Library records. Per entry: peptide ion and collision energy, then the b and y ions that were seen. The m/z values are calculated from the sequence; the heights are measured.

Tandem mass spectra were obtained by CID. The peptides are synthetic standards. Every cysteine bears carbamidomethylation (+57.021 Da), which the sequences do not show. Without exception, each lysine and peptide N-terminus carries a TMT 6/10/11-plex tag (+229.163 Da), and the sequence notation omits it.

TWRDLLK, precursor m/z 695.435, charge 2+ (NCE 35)
  331.218=80 b1
  359.239=20 y4^2+
  376.276=500 y1
  394.716=40 b4^2+
  437.290=20 y5^2+
  451.258=30 b5^2+
  489.360=190 y2
  507.800=60 b6^2+
  517.297=170 b2
  530.329=140 y6^2+
  602.444=1000 y3
  673.398=1000 b3
  717.471=390 y4
  788.425=790 b4
  873.572=70 y5
  901.509=100 b5
  1014.593=320 b6
  1059.651=60 y6

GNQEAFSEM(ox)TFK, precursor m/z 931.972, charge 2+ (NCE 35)
  658.336=20 b4
  729.373=10 b5
  876.441=10 b6
  900.470=1000 y5
  1092.516=10 b8

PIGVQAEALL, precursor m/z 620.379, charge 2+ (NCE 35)
  245.186=182 y2
  596.397=182 b4
  644.361=91 y6
  724.456=182 b5
  795.493=91 b6
  924.535=182 b7
  995.572=1000 b8

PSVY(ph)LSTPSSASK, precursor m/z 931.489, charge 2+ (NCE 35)
  376.276=100 y1
  414.255=140 b2
  463.308=150 y2
  513.323=160 b3
  534.345=90 y3
  621.377=90 y4
  708.409=40 y5
  756.353=150 b4
  805.462=1000 y6
  869.437=290 b5
  906.509=200 y7
  956.469=50 b6
  993.541=290 y8
  1057.517=60 b7
  1106.625=160 y9
  1154.570=10 b8
  1241.602=10 b9
  1349.655=150 y10
  1399.671=20 b11
  1448.724=80 y11
  1486.703=20 b12
  1535.756=40 y12

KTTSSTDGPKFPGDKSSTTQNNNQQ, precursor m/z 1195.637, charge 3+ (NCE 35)
  587.428=90 b1
  590.335=200 b7^2+
  617.264=20 y5
  688.476=20 b2
  745.322=20 y6
  789.523=20 b3
  846.370=220 y7
  874.424=20 y14^2+
  876.555=30 b4
  919.535=350 b11^2+
  947.418=10 y8
  947.958=20 y15^2+
  963.588=40 b5
  968.061=20 b12^2+
  996.572=50 b13^2+
  1034.450=30 y9
  1054.086=1000 b14^2+
  1064.635=30 b6
  1121.482=100 y10
  1126.587=40 y16^2+
  1175.114=40 y17^2+
  1179.662=910 b7
  1203.624=100 y18^2+
  1232.714=50 b15^2+
  1236.684=60 b8
  1261.138=30 y19^2+
  1276.230=20 b16^2+
  1311.662=20 y20^2+
  1319.747=20 b17^2+
  1333.736=20 b9
  1355.178=20 y21^2+
  1370.270=20 b18^2+
  1398.694=40 y22^2+
  1420.794=20 b19^2+
  1449.218=20 y23^2+
  1478.740=440 y11
  1484.823=70 b20^2+
  1499.741=40 y24^2+
  1541.845=30 b21^2+
  1593.767=20 y12
  1598.866=20 b22^2+
  1650.788=10 y13
  1655.888=30 b23^2+
  1690.994=20 b10
  1747.841=160 y14
  1838.063=40 b11
  1894.909=40 y15

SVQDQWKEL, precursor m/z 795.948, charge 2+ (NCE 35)
  317.202=80 b1
  416.271=90 b2
  544.329=140 b3
  618.402=200 y3
  637.851=30 y8^2+
  659.356=1000 b4
  665.880=420 b7^2+
  730.401=900 b8^2+
  804.482=90 y4
  932.540=610 y5
  973.494=90 b6
  1047.567=130 y6
  1175.626=150 y7
  1274.694=80 y8

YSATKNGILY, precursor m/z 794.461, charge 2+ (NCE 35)
  295.165=10 y2
  393.234=70 b1
  480.266=60 b2
  505.308=50 b5^2+
  551.303=30 b3
  562.329=130 b6^2+
  590.840=390 b7^2+
  647.382=840 b8^2+
  652.350=30 b4
  703.924=1000 b9^2+
  936.572=30 y6
  1009.608=30 b5
  1037.619=60 y7
  1108.656=60 y8
  1195.688=110 y9
  1293.757=10 b8

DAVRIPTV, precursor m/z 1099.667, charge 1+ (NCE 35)
  345.197=20 b1
  416.234=30 b2
  515.303=50 b3
  585.372=20 y5
  671.404=190 b4
  684.440=10 y6
  755.477=1000 y7
  784.488=90 b5
  982.588=40 b7

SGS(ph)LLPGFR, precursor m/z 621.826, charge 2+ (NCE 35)
  317.202=10 b1
  322.187=10 y2
  374.224=10 b2
  476.262=1000 y4
  541.222=20 b3
  589.346=100 y5
  654.306=10 b4
  702.430=190 y6
  767.390=610 b5
  1068.533=30 b8

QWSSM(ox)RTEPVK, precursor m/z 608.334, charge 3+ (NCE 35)
  376.276=125 y1
  479.798=125 y6^2+
  572.397=1000 y3
  626.303=500 b8^2+
  701.440=250 y4
  733.387=250 y10^2+
  802.487=500 y5

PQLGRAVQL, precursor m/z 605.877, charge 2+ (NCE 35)
  260.160=20 y2
  359.229=20 y3
  391.248=240 b5^2+
  426.766=140 b6^2+
  430.266=20 y4
  455.282=150 b2
  476.301=250 b7^2+
  540.330=1000 b8^2+
  568.366=220 b3
  586.367=70 y5
  625.387=60 b4
  643.389=200 y6
  756.473=90 y7
  781.488=30 b5
  852.525=20 b6
  884.531=60 y8
  951.594=160 b7
  1079.652=10 b8

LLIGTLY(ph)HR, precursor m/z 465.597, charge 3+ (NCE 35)
  156.593=40 y2^2+
  175.119=110 y1
  278.107=180 y3^2+
  312.178=260 y2
  334.649=440 y4^2+
  343.254=100 b1
  385.173=490 y5^2+
  413.684=340 y6^2+
  456.338=1000 b2
  526.768=60 y8^2+
  555.208=900 y3
  569.422=520 b3
  610.836=160 b8^2+
  626.444=400 b4
  668.292=380 y4
  727.492=350 b5
  769.339=50 y5
  826.361=100 y6
  840.576=100 b6
  1083.605=20 b7